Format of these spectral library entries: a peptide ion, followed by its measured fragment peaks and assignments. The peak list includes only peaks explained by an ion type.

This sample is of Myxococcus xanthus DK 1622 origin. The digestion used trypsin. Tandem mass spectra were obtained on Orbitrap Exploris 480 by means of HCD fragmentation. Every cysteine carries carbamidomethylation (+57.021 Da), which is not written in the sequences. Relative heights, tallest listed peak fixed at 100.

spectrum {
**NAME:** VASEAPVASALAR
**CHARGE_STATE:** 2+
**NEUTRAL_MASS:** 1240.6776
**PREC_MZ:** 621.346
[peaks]
(258.145 5) = b3
(268.166 2) = internal-APV
(270.110 7) = internal-ASE-H2O
(288.119 15) = internal-ASE
(369.179 7) = b4-H2O
(387.189 5) = b4
(392.738 21) = y8(2+)
(428.258 5) = y9(2+)
(430.228 3) = a5
(440.217 5) = b5-H2O
(458.226 3) = b5
(517.311 7) = y5
(588.350 11) = y6
(687.419 6) = y7
(767.445 3) = y8-NH3
(784.469 100) = y8
(855.505 20) = y9
(984.544 7) = y10
(1071.579 18) = y11
(1142.623 4) = y12
}
ID confidence: very high, 99%

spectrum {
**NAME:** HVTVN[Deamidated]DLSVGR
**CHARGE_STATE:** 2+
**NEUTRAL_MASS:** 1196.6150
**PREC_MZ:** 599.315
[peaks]
(320.173 1) = b3-H2O
(338.183 4) = b3
(418.240 2) = y4
(437.249 1) = b4
(531.325 11) = y5
(552.277 2) = b5
(590.310 12) = prec-H2O(2+)
(646.353 9) = y6
(667.307 3) = b6
(761.380 9) = y7
(860.447 11) = y8
(867.426 1) = b8
(943.484 4) = y9-H2O
(944.475 2) = y9-NH3
(961.496 100) = y9
(1042.548 1) = y10-H2O
(1060.564 23) = y10
}
ID confidence: very high, 99%

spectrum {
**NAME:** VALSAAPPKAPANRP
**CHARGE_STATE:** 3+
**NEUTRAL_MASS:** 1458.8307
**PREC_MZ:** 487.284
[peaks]
(254.150 8) = internal-ALS-H2O
(272.161 4) = internal-ALS
(277.657 4) = y5(2+)
(283.140 1) = internal-PAN
(284.197 3) = b3
(297.194 1) = internal-PKA
(313.175 1) = y6(2+)
(323.208 7) = internal-PPK
(327.167 1) = internal-SAAP
(343.197 5) = internal-ALSA
(377.222 1) = y7(2+)
(394.244 3) = internal-APPK
(425.748 10) = y8(2+)
(457.251 2) = y4
(465.763 2) = y9-NH3(2+)
(474.275 100) = y9(2+)
(509.793 11) = y10(2+)
(545.312 10) = y11(2+)
(554.305 17) = y5
(588.828 45) = y12(2+)
(625.342 9) = y6
(636.363 2) = y13-H2O(2+)
(645.371 43) = y13(2+)
(671.884 2) = y14-H2O(2+)
(680.889 25) = y14(2+)
(753.440 3) = y7
(850.491 21) = y8
(947.543 29) = y9
(1018.583 2) = y10
}
ID confidence: very high, 99%

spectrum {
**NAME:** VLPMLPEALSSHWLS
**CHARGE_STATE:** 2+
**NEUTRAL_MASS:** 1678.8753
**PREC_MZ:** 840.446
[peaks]
(300.172 3) = internal-WL
(310.213 6) = b3
(342.185 51) = internal-LPM
(413.260 4) = a4
(441.252 21) = b4
(498.211 3) = internal-SSHW
(526.340 3) = a5
(542.275 5) = y4
(554.341 9) = b5
(563.783 7) = y10(2+)
(568.280 4) = internal-PMLPE
(611.308 8) = y11-H2O(2+)
(620.325 6) = y11(2+)
(629.302 3) = y5
(716.338 8) = y6
(734.369 40) = y13(2+)
(790.910 2) = y14(2+)
(829.425 3) = y7
(900.453 4) = y8
(1108.541 4) = y10-H2O
(1126.552 100) = y10
(1239.638 17) = y11
(1370.690 7) = y12
(1467.729 24) = y13
}
ID confidence: very high, 99%